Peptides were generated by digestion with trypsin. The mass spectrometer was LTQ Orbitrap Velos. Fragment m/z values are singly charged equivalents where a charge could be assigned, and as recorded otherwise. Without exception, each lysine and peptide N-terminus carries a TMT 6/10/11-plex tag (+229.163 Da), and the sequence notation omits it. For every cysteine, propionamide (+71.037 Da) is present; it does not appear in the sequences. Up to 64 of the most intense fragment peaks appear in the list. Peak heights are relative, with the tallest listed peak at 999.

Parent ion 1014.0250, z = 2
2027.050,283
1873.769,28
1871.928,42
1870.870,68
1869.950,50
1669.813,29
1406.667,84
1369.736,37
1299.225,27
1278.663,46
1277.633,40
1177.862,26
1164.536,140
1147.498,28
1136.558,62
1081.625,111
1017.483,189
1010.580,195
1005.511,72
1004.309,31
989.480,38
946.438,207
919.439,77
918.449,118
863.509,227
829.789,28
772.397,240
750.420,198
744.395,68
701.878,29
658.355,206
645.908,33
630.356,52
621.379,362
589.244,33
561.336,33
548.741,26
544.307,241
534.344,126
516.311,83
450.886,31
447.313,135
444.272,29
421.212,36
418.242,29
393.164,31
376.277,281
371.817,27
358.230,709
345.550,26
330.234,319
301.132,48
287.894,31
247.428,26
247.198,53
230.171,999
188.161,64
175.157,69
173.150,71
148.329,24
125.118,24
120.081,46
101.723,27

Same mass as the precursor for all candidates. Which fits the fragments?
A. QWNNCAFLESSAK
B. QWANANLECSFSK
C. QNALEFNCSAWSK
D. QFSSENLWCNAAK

The answer is A.

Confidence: 0.99
Matched peaks: {"376.277": "y1", "447.313": "y2", "534.344": "y3", "621.379": "y4", "750.420": "y5", "863.509": "y6", "1010.580": "y7", "1081.625": "y8", "1669.813": "y12", "358.230": "b1", "544.307": "b2", "658.355": "b3", "772.397": "b4", "946.438": "b5", "1017.483": "b6", "1164.536": "b7", "1277.633": "b8", "1406.667": "b9", "330.234": "a1", "516.311": "a2", "630.356": "a3", "918.449": "a5", "989.480": "a6", "1136.558": "a7", "1005.511": "parent-NH3^2", "2027.050": "parent", "301.132": "int(WN)", "120.081": "imm F", "230.171": "tag ion"}